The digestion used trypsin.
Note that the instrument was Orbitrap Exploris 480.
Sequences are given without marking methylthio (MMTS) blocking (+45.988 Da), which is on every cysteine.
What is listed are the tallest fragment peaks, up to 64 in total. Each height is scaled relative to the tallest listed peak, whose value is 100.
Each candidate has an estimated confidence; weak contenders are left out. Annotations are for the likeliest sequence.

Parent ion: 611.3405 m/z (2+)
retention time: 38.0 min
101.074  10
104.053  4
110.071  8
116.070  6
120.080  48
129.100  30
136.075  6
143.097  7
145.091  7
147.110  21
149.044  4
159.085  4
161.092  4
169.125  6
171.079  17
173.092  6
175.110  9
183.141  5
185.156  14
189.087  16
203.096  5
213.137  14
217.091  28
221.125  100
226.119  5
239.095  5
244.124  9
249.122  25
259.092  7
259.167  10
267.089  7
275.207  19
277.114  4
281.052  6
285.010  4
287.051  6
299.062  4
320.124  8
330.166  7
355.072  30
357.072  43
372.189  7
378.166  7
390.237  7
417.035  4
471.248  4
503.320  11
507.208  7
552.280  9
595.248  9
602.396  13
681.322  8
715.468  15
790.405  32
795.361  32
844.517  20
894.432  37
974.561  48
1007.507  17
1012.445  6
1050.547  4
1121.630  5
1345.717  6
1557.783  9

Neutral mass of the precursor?
It is 1220.666 Da, since (m/z − 1.00728) × 2 gives that value.

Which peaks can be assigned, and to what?
275.207  y2
390.237  y3
503.320  y4
602.396  y5
715.468  y6
844.517  y7
249.122  b2
378.166  b3
507.208  b4
221.125  a2
471.248  int(EEIV)
120.080  Imm-F

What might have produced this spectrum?
TFEEIVLDKK
Assignment confidence: confident

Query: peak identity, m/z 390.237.
m/z 390.237 = y3; the last 3 residues (DKK), charge 1+.